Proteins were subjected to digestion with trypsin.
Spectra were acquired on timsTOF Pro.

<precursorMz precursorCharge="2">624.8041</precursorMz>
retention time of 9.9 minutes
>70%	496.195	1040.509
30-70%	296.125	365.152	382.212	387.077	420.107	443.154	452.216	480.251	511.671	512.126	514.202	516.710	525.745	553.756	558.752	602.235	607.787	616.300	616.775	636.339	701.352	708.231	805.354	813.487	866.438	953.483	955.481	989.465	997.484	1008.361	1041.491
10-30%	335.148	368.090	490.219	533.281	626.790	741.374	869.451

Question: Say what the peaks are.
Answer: [(480.251, "y4"), (636.339, "y6"), (866.438, "y8"), (953.483, "y9"), (1040.509, "y10"), (514.202, "b5"), (365.152, "b4-H2O"), (496.195, "b5-H2O")]

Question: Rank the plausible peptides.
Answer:
#1 AHSSMVGVNLPH, 0.99